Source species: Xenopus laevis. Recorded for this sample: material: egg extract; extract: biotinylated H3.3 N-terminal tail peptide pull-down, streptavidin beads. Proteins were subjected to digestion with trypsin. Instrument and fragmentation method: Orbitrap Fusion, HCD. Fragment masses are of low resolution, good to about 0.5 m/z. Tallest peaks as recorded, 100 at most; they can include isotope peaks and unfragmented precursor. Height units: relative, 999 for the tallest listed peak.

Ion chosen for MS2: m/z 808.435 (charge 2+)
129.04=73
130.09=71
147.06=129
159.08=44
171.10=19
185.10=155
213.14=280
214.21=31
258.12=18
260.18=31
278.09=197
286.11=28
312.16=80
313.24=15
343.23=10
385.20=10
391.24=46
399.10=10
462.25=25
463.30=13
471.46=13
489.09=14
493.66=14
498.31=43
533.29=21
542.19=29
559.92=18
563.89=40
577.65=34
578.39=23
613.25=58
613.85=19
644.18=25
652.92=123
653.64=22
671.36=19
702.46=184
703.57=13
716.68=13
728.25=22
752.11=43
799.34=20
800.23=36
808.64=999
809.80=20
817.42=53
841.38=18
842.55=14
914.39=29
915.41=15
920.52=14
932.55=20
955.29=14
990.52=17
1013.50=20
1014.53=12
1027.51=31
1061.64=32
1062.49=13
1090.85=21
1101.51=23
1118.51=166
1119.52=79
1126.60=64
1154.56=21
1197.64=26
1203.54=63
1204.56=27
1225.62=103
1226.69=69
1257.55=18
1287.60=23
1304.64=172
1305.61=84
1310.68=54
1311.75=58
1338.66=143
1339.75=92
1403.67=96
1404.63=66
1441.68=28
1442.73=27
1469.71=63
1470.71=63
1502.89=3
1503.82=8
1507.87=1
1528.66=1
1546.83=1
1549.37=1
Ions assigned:
| m/z | ion |
|---|---|
| 147.06 | y1 +K |
| 278.09 | y2 +M |
| 391.24 | y3 +L |
| 462.25 | y4 +A |
| 533.29 | y5 +A |
| 817.42 | y7 +RQ |
| 932.55 | y8 +D |
| 1061.64 | y9 +E |
| 1118.51 | y10 +G |
| 559.92 | y10^2 |
| 1304.64 | y11 +W |
| 652.92 | y11^2 |
| 1403.67 | y12 +V |
| 702.46 | y12^2 |
| 752.11 | y13^2 +V |
| 213.14 | b2 +LV |
| 312.16 | b3 +V |
| 498.31 | b4 +W |
| 542.19 | b9^2 |
| 1154.56 | b10 +A |
| 1225.62 | b11 +A |
| 613.25 | b11^2 |
| 1338.66 | b12 +L |
| 1469.71 | b13 +M |
| 129.04 | y1-H2O |
| 260.18 | y2-H2O |
| 914.39 | y8-H2O |
| 1101.51 | y10-NH3 |
| 1287.60 | y11-NH3 |
| 185.10 | a2 |
| 1126.60 | a10 |
| 1197.64 | a11 |
| 1310.68 | a12 |
| 1441.68 | a13 |
| 159.08 | Imm-W |
| 1062.49 | y9 isotope |
| 1119.52 | y10 isotope |
| 1226.69 | b11 isotope |
| 1305.61 | y11 isotope |
| 1339.75 | b12 isotope |
| 1404.63 | y12 isotope |
| 1470.71 | b13 isotope |
Proposed peptide: LVVWGEDRQAALMK
ID confidence: firm
Modified residues: none; Molecular formula: C72H118N20O20S; Calculated monoisotopic mass: 1614.8552 Da; Backbone bonds with an ion: 12 of 13; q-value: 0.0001; Taxon: Xenopus laevis